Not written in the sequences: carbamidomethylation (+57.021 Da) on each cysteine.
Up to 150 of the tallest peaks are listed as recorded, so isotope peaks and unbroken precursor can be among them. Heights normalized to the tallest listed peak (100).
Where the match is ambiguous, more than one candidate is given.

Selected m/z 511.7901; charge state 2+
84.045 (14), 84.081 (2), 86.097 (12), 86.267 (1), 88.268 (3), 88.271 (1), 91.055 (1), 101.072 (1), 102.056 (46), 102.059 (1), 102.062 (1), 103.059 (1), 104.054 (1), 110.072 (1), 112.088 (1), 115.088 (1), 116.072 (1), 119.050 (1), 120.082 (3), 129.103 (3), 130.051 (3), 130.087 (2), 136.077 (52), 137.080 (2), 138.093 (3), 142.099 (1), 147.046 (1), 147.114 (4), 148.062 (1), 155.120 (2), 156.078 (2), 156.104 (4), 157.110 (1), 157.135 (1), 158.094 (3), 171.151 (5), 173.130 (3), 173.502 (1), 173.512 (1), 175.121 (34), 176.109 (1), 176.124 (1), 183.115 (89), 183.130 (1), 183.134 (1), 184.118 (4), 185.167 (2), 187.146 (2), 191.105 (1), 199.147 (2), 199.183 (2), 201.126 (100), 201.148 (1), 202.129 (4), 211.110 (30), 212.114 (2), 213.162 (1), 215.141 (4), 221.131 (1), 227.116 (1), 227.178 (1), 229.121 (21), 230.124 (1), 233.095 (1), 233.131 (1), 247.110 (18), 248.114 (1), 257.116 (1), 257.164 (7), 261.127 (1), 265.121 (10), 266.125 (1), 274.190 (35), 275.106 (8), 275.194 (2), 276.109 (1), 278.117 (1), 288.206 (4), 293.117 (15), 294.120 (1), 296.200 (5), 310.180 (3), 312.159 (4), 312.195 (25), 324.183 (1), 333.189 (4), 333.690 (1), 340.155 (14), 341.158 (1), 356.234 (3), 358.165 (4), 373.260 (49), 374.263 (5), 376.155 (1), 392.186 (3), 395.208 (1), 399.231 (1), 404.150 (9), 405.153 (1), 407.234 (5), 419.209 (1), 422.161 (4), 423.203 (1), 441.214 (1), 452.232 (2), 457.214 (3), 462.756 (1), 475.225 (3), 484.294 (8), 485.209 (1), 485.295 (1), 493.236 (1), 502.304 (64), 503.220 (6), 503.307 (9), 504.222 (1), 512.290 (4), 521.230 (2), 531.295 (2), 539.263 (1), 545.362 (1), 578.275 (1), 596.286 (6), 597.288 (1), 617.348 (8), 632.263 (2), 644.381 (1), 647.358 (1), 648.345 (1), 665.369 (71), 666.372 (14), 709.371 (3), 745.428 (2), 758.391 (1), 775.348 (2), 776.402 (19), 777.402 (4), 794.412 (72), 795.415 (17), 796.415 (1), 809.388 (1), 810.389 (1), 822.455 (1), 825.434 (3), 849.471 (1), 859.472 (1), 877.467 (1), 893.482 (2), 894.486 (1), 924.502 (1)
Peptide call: VTIIGSGPAAH
Est. probability: 99%
Modified residues: none
Calculated monoisotopic mass: 1021.5556 Da
Precursor mass error: +9.8 ppm
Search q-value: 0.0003
Cleavage: one end was not made by the enzyme
Annotation: 86.097 = imm. L/I; 110.072 = imm. H; 156.078 = y1+; 173.130 = a2+; 183.115 = b2-H2O+; 184.118 = b2-H2O+ M+1; 201.126 = b2+; 202.129 = b2+ M+1; 227.116 = y2+; 261.127 = y6-H2O++; 296.200 = b3-H2O+; 395.208 = y4+; 452.232 = y5+; 539.263 = y6+; 578.275 = y7-H2O+; 596.286 = y7+; 597.288 = y7+ M+1; 709.371 = y8+; 822.455 = y9+

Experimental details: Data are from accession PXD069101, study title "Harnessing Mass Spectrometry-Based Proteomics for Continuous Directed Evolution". The sample was prepared from Saccharomyces cerevisiae. Proteolytic enzyme: trypsin. Peptides were fragmented with HCD.